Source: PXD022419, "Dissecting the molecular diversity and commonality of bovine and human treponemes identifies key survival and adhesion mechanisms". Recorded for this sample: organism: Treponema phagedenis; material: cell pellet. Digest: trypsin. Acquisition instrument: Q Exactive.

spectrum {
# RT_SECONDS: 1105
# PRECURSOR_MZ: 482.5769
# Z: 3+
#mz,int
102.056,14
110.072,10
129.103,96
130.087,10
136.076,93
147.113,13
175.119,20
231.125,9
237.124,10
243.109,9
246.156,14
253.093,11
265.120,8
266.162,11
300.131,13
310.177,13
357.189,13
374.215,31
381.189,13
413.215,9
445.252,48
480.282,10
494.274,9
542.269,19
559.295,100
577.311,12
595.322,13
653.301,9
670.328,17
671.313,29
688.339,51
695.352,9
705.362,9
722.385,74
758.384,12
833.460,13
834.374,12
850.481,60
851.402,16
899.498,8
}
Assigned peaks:
m/z 175.119: y1+ +R
m/z 246.156: y2+ +A
m/z 374.215: y3+ +Q
m/z 445.252: y4+ +A
m/z 559.295: y5+ +N
m/z 688.339: y6+ +E
m/z 851.402: y7+ +Y
m/z 266.162: b2+ +KH
m/z 381.189: b3+ +D
m/z 494.274: b4+ +I
m/z 595.322: b5+ +T
m/z 758.384: b6+ +Y
m/z 357.189: y3-NH3+
m/z 542.269: y5-NH3+
m/z 670.328: y6-H2O+
m/z 671.313: y6-NH3+
m/z 834.374: y7-NH3+
m/z 577.311: b5-H2O+
m/z 237.124: int(TY-CO)
m/z 253.093: int(HD)
m/z 265.120: int(TY)
m/z 102.056: Imm-E
m/z 110.072: Imm-H
m/z 136.076: Imm-Y
Assignment: KHDITYENAQAR 0.99
Mods: none; Calculated mass: 1444.7059 Da; Precursor error: +2.1 ppm; Intensity explained: 62%; Bonds covered: 10 of 11; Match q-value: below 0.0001; Measured neutral mass: 1444.709 Da